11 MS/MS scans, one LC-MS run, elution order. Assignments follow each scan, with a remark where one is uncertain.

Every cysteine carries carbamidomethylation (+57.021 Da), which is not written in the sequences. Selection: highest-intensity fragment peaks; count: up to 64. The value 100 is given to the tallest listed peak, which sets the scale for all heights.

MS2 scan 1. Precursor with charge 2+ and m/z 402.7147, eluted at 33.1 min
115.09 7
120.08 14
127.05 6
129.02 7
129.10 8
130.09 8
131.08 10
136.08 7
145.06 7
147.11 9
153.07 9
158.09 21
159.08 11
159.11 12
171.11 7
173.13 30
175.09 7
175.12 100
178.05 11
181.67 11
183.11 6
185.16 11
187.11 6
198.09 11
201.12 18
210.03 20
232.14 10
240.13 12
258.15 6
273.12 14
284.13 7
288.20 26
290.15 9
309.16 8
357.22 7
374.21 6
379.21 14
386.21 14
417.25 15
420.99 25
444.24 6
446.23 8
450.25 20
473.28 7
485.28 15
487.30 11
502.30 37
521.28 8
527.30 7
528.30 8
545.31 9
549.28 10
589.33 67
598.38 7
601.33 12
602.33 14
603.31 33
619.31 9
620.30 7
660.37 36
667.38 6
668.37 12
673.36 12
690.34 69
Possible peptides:
  GSASVLDR 90%
Elemental formula: C32H57N11O13
Error: +1.4 ppm
Residues whose order the peaks leave open: G1-S2, V5-L6
Assignments:
115.09 7 ?
120.08 14 ?
127.05 6 b2-H2O
129.02 7 ?
129.10 8 ?
130.09 8 ?
131.08 10 ?
136.08 7 ?
145.06 7 b2
147.11 9 ?
153.07 9 ?
158.09 21 y1-NH3
159.08 11 ?
159.11 12 ?
171.11 7 ?
173.13 30 ?
175.09 7 ?
175.12 100 y1
178.05 11 ?
181.67 11 ?
183.11 6 ?
185.16 11 ?
187.11 6 ?
198.09 11 b3-H2O
201.12 18 ?
210.03 20 ?
232.14 10 ?
240.13 12 ?
258.15 6 ?
273.12 14 y2-NH3
284.13 7 ?
288.20 26 ?
290.15 9 y2
309.16 8 ?
357.22 7 ?
374.21 6 ?
379.21 14 ?
386.21 14 y3-NH3
417.25 15 ?
420.99 25 ?
444.24 6 ?
446.23 8 ?
450.25 20 ?
473.28 7 ?
485.28 15 ?
487.30 11 ?
502.30 37 y4
521.28 8 ?
527.30 7 ?
528.30 8 ?
545.31 9 ?
549.28 10 ?
589.33 67 y5
598.38 7 ?
601.33 12 ?
602.33 14 ?
603.31 33 ?
619.31 9 ?
620.30 7 ?
660.37 36 y6
667.38 6 ?
668.37 12 ?
673.36 12 ?
690.34 69 ?
Likely interfering peptide: LSGEEIR, charge 2, m/z 402.22; its peaks: b2 at 201.12, b3 at 258.15, y2 at 288.20, y3 at 417.25, y5 at 603.31, y6 at 690.34

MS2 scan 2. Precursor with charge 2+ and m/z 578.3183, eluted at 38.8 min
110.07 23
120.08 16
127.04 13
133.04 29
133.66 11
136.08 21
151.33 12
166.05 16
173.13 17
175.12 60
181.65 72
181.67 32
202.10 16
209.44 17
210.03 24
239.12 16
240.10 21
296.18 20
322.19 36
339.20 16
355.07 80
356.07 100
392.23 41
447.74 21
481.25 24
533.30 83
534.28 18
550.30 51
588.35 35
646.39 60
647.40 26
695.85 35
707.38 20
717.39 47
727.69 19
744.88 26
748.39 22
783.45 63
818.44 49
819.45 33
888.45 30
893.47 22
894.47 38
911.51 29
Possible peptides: no peptide assigned

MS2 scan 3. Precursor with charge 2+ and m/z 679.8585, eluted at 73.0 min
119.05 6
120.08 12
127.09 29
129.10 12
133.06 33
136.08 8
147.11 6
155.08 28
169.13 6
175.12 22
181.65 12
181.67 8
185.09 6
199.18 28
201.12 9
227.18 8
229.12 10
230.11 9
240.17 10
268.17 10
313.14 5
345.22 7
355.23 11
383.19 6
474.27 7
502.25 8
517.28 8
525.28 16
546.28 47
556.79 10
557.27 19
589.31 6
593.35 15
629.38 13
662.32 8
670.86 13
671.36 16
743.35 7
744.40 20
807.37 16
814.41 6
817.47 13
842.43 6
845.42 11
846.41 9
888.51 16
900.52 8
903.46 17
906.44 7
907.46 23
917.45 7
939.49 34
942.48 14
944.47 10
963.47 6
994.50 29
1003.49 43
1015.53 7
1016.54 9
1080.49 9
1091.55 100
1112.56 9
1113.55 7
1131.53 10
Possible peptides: unidentified
Several fragments fit a peptide of similar m/z: LIQPVAM(+15.99)DEGLR, charge 2, m/z 679.36; its peaks: y1 at 175.12, b2 at 227.18, y3 at 345.22, b3 at 355.23, y4 at 474.27, y8 at 906.44, y9 at 1003.49

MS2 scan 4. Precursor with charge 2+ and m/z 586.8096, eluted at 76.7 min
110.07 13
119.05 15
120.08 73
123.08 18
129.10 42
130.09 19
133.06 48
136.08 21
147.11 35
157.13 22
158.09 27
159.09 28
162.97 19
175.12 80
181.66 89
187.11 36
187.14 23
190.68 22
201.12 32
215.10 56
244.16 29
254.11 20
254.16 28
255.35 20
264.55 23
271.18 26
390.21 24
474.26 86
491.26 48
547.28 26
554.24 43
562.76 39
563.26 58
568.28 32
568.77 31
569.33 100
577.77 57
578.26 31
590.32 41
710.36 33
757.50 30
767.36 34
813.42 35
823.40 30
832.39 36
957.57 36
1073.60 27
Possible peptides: no reliable match

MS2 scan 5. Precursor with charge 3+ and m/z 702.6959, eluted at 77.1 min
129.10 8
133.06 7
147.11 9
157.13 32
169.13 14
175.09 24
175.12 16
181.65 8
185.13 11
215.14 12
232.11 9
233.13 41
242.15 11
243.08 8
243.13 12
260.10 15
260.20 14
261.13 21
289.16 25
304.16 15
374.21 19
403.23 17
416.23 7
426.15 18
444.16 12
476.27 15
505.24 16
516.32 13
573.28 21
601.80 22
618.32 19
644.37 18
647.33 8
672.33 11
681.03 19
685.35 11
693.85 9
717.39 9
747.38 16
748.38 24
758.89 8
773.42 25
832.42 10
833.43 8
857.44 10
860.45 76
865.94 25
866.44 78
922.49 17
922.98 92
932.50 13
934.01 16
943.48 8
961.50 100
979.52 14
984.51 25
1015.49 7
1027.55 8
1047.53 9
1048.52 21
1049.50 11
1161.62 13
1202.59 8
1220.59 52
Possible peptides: not identified
Several fragments fit a peptide of similar m/z: M(+15.99)LISQRPTLSEDVLTDNR, charge 3, m/z 702.03; its peaks: y1 at 175.12, b2 at 261.13, y2 at 289.16, b3 at 374.21, y4 at 505.24, y5 at 618.32, y6 at 717.39, y7 at 832.42

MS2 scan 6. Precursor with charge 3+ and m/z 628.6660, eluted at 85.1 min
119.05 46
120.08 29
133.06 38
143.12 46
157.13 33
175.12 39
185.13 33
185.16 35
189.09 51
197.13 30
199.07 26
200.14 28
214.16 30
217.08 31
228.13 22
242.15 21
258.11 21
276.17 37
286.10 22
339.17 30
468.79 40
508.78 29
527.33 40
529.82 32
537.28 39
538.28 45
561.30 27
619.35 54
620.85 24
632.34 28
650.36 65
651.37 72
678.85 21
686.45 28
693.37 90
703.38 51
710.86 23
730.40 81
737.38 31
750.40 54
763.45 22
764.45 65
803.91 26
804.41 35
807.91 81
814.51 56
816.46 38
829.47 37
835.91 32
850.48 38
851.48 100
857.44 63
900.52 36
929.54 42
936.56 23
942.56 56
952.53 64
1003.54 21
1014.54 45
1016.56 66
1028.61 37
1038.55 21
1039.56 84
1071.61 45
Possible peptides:
  GIVDNPDDVRVDLITSR 90%
Elemental formula: C79H134N24O29
Error: +0.7 ppm
Residues whose order the peaks leave open: G1-I2, P6-D8, V9-S16
Assignments:
119.05 46 ?
120.08 29 ?
133.06 38 ?
143.12 46 a2
157.13 33 ?
175.12 39 y1
185.13 33 ?
185.16 35 ?
189.09 51 ?
197.13 30 ?
199.07 26 ?
200.14 28 ?
214.16 30 ?
217.08 31 ?
228.13 22 ?
242.15 21 ?
258.11 21 ?
276.17 37 ?
286.10 22 ?
339.17 30 ?
468.79 40 ?
508.78 29 ?
527.33 40 ?
529.82 32 y9(2+)
537.28 39 ?
538.28 45 ?
561.30 27 ?
619.35 54 ?
620.85 24 ?
632.34 28 ?
650.36 65 ?
651.37 72 ?
678.85 21 ?
686.45 28 ?
693.37 90 y12(2+)
703.38 51 ?
710.86 23 ?
730.40 81 ?
737.38 31 ?
750.40 54 y13(2+)
763.45 22 ?
764.45 65 ?
803.91 26 ?
804.41 35 ?
807.91 81 y14(2+)
814.51 56 ?
816.46 38 ?
829.47 37 ?
835.91 32 ?
850.48 38 ?
851.48 100 ?
857.44 63 y15(2+)
900.52 36 ?
929.54 42 ?
936.56 23 ?
942.56 56 ?
952.53 64 ?
1003.54 21 ?
1014.54 45 ?
1016.56 66 ?
1028.61 37 ?
1038.55 21 ?
1039.56 84 ?
1071.61 45 ?
Likely interfering peptide: QVVILAAGLDTR, charge 2, m/z 628.37; its peaks: b2 at 228.13, y2 at 276.17, y5 at 561.30, y6 at 632.34, y7 at 703.38, y8 at 816.46, y9 at 929.54, y10 at 1028.61

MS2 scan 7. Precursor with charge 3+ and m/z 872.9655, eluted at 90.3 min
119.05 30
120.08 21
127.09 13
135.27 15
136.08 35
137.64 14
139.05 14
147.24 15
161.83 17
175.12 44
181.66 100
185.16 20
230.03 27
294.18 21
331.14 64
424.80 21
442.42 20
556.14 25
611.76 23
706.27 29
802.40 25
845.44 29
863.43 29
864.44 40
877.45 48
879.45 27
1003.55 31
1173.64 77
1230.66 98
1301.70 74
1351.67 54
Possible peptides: unidentified

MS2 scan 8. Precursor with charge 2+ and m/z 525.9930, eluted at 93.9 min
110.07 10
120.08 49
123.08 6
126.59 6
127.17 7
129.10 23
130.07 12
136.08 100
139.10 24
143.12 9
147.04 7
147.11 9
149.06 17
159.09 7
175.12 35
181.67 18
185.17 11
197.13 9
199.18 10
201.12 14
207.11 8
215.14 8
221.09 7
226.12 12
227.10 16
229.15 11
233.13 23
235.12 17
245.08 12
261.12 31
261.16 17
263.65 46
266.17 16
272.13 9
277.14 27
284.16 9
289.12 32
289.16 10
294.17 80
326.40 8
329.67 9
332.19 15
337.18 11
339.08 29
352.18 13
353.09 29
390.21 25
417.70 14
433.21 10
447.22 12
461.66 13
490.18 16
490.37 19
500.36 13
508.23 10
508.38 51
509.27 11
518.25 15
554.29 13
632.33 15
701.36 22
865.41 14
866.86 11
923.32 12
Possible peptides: none found

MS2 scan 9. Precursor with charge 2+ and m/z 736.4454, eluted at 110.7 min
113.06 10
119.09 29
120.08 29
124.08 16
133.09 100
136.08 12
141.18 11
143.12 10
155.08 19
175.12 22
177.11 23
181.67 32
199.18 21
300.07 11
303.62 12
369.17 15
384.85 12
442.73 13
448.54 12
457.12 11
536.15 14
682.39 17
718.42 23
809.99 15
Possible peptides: unassigned

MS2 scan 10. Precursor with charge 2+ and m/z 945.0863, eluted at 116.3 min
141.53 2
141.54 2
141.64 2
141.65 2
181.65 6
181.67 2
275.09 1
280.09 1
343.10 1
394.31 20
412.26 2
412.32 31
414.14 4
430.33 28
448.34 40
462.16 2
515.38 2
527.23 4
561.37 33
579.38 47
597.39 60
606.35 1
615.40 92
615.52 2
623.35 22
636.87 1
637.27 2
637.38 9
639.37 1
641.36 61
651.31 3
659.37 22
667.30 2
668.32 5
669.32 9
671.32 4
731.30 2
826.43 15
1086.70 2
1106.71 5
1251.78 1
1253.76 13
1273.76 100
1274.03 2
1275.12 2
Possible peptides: not identified

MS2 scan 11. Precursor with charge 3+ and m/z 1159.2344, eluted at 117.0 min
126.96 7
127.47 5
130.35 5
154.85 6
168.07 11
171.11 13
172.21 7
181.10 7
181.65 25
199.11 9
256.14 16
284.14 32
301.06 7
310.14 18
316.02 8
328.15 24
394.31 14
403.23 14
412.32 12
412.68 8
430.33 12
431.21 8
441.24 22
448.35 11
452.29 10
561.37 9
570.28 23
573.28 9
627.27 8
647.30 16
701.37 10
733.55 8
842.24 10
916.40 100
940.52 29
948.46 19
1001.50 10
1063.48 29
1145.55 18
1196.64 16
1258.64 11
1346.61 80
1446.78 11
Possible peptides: none found

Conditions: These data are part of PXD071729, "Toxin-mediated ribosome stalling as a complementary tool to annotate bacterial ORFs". Sample origin: Mycobacterium tuberculosis H37Rv. The sample was digested using trypsin. Spectrometer: Orbitrap Eclipse.